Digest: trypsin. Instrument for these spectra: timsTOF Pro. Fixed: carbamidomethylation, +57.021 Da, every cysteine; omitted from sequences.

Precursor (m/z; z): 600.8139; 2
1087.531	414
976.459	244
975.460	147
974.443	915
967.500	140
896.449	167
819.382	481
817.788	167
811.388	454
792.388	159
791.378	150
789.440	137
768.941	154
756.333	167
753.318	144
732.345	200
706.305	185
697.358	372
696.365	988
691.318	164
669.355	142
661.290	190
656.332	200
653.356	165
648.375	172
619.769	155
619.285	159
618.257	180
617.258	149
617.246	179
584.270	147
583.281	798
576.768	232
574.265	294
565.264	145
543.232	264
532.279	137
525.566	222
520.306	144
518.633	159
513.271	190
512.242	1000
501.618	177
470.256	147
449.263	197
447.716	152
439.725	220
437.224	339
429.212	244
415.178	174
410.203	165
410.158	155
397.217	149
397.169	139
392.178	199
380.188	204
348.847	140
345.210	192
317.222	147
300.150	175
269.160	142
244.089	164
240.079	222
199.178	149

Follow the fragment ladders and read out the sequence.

Charge 2+ and m/z 600.8139 put the neutral mass of the precursor at 1199.613 Da.

We read the y series from the C-terminus, starting from water plus a proton (19.018):
y2 269.160: +250.142 = maybe H + L/I; order not shown
y3 397.217: +128.057 = Q
y4 512.242: +115.025 = D
y5 583.281: +71.039 = A
y6 696.365: +113.084 = L/I
y7 811.388: +115.023 = D
y8 974.443: +163.055 = Y
y9 1087.531: +113.088 = L/I
Subtracting the last y ion from MH+: 113.09 = L/I

Partial sequence: LLYDLADQ(250.142 Da). Mass does not tell L from I, so L stands for either.

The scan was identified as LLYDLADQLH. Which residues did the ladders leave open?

The gap of 250.142 is LH, calculated 250.143.
Calculated mass 1199.619 Da; observed 1199.613 Da.

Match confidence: 0.99
Assigned peaks:
  269.160 y2
  397.217 y3
  512.242 y4
  583.281 y5
  696.365 y6
  811.388 y7
  974.443 y8
  1087.531 y9
  380.188 y3-NH3
  565.264 y5-H2O
  199.178 a2
  392.178 LYD internal
  415.178 DLAD internal